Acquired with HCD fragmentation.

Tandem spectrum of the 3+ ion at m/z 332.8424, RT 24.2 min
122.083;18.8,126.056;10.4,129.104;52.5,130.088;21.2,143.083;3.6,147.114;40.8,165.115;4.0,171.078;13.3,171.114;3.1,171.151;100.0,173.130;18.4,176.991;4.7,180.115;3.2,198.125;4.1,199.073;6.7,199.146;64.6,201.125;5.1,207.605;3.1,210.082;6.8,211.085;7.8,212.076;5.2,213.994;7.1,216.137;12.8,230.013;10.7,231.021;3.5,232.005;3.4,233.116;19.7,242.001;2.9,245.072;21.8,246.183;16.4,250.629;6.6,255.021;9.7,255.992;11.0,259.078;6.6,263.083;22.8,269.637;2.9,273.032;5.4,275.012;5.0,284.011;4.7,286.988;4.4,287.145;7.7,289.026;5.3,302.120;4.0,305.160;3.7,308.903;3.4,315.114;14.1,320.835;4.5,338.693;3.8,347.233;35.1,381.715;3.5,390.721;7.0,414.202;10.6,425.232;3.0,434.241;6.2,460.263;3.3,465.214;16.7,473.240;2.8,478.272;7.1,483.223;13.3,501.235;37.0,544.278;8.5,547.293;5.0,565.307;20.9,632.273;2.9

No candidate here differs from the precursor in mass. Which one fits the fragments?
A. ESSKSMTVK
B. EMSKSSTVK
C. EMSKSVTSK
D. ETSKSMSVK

A, which is ESSKSMTVK.

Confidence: near certain, 99%
Assigned peaks:
y1 147.114
y2 246.183
y3 347.233
y4 478.272
y5 565.307
y7^2 390.721
y8^2 434.241
y1-18 129.104
y1-17 130.088
y3-18^2 165.115
y4-18 460.263
y5-18 547.293
y6-17^2 338.693
y7-18^2 381.715
y8-18^2 425.232
b2-18 199.073
b4-18 414.202
b4-18^2 207.605
b5-18 501.235
b6-18 632.273